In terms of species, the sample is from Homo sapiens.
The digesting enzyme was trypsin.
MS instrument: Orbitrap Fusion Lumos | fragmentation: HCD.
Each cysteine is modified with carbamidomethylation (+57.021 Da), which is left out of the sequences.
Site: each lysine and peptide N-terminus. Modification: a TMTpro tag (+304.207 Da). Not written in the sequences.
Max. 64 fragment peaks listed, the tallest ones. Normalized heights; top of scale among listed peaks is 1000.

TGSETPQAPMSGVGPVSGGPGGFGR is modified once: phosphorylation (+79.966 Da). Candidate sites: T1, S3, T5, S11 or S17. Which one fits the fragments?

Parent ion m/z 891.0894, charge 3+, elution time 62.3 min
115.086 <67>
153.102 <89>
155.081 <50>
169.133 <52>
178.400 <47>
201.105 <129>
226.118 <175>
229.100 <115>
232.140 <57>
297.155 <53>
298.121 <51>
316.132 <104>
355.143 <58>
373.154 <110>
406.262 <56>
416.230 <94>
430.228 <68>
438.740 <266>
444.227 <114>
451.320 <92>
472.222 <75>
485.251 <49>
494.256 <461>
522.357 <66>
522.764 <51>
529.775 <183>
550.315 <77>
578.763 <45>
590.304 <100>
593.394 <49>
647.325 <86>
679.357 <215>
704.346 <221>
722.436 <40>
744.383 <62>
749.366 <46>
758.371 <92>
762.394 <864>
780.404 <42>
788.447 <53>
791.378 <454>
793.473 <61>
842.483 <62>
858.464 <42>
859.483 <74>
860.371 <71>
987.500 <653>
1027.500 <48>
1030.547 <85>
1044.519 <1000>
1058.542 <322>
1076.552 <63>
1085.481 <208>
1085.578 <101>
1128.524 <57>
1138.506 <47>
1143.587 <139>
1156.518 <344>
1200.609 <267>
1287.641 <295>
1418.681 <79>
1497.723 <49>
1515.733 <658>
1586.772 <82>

On the basis of b_3 at 550.315 and b_4 at 679.357, the site that fits is T5, not S3. Take b_1 at 406.262, b_3 at 550.315 and b_4 at 679.357: this evidence fits T5 and not T1. T5 accounts for b_7 at 1085.481, b_8 at 1156.518 and y_17 at 1515.733, which S11 cannot do. The modified site is T5, giving TGSET(+79.97)PQAPMSGVGPVSGGPGGFGR.

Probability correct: 99%
Assignments: 155.081 = internal GP; 201.105 = internal PM-CO; 226.118 = internal PQ; 229.100 = internal PM; 232.140 = y_2; 297.155 = internal PQA; 298.121 = internal PMS-H2O; 316.132 = internal PMS; 373.154 = internal PMSG; 406.262 = b_1; 472.222 = internal PMSGV; 485.251 = y_11-H2O++; 494.256 = y_11++; 522.764 = y_12++; 550.315 = b_3; 590.304 = y_6; 647.325 = y_7; 679.357 = b_4; 704.346 = y_8; 749.366 = y_17-H2O++; 758.371 = y_17++; 762.394 = b_5-H3PO4; 791.378 = y_9; 860.371 = b_5; 987.500 = y_11; 1027.500 = y_12-NH3; 1044.519 = y_12; 1058.542 = b_8-H3PO4; 1085.481 = b_7; 1128.524 = a_8; 1138.506 = b_8-H2O; 1143.587 = y_13; 1156.518 = b_8; 1200.609 = y_14; 1287.641 = y_15; 1418.681 = y_16; 1497.723 = y_17-H2O; 1515.733 = y_17; 1586.772 = y_18